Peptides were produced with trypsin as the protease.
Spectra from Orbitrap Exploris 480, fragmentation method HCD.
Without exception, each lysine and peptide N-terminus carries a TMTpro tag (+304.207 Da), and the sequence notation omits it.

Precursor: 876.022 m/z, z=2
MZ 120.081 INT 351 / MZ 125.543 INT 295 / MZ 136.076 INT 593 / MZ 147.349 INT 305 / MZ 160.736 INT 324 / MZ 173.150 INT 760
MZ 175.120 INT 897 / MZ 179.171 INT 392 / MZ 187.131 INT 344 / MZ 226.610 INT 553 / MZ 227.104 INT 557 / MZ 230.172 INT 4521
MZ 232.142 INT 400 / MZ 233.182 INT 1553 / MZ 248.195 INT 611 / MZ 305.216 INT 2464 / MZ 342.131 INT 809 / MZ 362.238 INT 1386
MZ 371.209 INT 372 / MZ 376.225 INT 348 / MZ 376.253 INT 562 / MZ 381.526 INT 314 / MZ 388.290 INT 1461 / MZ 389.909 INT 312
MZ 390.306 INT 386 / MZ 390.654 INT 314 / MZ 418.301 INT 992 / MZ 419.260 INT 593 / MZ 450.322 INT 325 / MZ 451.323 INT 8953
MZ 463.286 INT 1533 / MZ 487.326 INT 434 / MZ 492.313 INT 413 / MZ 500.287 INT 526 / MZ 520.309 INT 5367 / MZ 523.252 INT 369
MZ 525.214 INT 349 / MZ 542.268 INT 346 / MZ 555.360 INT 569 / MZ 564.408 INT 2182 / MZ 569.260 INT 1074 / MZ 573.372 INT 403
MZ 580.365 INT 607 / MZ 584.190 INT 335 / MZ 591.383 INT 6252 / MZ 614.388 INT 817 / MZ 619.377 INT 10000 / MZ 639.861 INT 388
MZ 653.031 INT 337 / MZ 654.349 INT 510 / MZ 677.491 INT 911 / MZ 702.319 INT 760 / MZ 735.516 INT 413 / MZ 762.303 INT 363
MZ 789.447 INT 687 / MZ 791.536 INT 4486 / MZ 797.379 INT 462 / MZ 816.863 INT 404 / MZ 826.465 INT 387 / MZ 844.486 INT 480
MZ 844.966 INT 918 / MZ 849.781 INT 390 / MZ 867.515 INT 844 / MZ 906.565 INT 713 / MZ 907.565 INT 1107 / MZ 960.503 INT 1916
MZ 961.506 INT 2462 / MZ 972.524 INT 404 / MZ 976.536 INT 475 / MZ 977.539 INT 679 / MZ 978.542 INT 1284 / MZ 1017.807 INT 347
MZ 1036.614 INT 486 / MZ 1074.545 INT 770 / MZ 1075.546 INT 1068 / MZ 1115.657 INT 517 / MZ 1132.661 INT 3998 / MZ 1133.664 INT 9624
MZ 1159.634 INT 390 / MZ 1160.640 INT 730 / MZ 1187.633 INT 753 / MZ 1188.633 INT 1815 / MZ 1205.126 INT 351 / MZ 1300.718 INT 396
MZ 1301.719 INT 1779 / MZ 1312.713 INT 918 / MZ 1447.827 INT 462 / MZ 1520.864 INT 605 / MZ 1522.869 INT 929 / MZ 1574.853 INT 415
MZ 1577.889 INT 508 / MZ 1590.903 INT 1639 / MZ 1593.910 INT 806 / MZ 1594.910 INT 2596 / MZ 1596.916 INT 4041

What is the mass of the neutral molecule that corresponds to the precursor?
By the relation M = (m/z − 1.00728) × 2, M is 1750.029 Da.

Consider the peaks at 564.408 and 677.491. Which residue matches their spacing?
That is a gap of 113.083, so it matches leucine or isoleucine (L/I) (residue mass 113.084).

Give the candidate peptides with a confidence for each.
  GTGVPEDGGLIK 0.99

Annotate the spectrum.
y1 451.323
y2 564.408
y3 677.491
y5 791.536
y6 906.565
y8 1132.661
b1 362.238
b2 463.286
b3 520.309
b4 619.377
b7 960.503
b9 1074.545
b10 1187.633
b11 1300.718
a3 492.313
a4 591.383
a10 1159.634
internal PED 342.131
internal PEDGGL 569.260
whole tag 305.216